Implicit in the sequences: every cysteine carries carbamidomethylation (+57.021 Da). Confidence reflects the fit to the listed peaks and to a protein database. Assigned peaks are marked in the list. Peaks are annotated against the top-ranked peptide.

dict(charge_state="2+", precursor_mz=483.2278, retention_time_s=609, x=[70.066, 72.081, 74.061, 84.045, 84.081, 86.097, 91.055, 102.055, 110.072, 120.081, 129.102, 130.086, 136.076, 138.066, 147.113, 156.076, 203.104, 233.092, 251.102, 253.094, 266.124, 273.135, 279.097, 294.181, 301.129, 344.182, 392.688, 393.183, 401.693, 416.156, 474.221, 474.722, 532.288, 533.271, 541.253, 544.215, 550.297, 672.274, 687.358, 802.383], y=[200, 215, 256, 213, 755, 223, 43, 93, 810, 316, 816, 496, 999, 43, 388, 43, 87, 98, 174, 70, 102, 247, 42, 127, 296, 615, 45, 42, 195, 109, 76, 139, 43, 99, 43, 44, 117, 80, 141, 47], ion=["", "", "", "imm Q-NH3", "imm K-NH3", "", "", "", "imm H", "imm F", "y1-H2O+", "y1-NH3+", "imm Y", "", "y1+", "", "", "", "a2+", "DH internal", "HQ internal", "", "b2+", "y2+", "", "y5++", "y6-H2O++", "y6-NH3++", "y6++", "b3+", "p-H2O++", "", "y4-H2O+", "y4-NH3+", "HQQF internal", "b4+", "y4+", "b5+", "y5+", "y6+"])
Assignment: YDHQQFK - almost certain, 99%
Elemental formula: C44H60N12O13; Monoisotopic mass: 964.4403 Da; Share of listed intensity explained: 78%

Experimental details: Origin (species): Homo sapiens. The sample: strain: LoVo. The enzyme used for digestion was trypsin. Fragmentation mode: HCD.